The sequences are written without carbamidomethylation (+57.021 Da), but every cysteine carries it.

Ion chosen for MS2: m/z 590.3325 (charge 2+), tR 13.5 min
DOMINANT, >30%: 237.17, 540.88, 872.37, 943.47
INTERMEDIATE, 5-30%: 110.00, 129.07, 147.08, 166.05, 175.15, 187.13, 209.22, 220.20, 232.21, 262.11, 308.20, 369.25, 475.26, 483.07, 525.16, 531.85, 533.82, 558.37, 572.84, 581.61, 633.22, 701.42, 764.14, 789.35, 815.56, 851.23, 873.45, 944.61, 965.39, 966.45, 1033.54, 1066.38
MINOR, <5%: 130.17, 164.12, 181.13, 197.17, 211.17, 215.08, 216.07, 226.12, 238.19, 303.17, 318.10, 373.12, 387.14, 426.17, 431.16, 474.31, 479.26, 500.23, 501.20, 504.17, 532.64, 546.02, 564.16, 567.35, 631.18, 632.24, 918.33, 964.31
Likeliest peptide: VHAGNIIATQR - 99%
Theoretical neutral mass: 1178.6520 Da
Precursor mass error: -1.3 ppm
Source protein: Large ribosomal subunit protein bL27m (MRPL27, Q9P0M9)
Protein positions: 61-71
Specificity: one end was not made by the enzyme
Fragment matches: 110.00 = imm H, 175.15 = y1, 209.22 = a2, 237.17 = b2, 303.17 = y2, 308.20 = b3, 387.14 = y3-NH3, 475.26 = y4, 479.26 = b5, 540.88 = y10²⁺, 581.61 = p-H2O²⁺, 701.42 = y6, 815.56 = y7, 872.37 = y8, 873.45 = y8+i, 943.47 = y9, 944.61 = y9+i

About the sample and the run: The study covers Homo sapiens and Human coronavirus OC43. Sample conditions: strain: HEK293; material: cells. Digested with trypsin. Acquisition: HCD on Orbitrap Fusion Lumos. Expect fragment mass errors of up to 0.5 m/z.